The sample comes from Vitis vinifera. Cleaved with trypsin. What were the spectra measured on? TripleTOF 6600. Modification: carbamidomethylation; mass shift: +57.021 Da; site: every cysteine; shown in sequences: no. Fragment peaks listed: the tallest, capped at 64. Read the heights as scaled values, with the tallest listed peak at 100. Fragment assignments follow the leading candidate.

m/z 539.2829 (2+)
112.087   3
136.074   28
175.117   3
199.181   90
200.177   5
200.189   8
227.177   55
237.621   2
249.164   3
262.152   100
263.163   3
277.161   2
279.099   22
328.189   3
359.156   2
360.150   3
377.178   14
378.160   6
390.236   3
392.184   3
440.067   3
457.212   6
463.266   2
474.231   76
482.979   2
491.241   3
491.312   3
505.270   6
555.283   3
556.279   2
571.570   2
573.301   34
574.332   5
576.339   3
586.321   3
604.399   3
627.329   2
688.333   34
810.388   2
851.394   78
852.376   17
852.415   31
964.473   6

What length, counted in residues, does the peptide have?
9 residues.

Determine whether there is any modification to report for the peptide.
Yes - deamidation on N7.

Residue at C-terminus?
R, that is, arginine.

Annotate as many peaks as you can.
175.117	y1 +R
262.152	y2 +S
377.178	y3 +N[Deamidated]
474.231	y4 +P
237.621	y4^2
573.301	y5 +V
688.333	y6 +D
851.394	y7 +Y
964.473	y8 +L
227.177	b2 +LL
390.236	b3 +Y
505.270	b4 +D
360.150	y3-NH3
457.212	y4-NH3
555.283	y5-H2O
556.279	y5-NH3
586.321	b5-H2O
199.181	a2
249.164	int. LY-CO
277.161	int. LY
279.099	int. YD
392.184	int. LYD
112.087	imm. R-NH3
136.074	imm. Y

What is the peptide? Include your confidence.
LLYDVPN[Deamidated]SR 0.99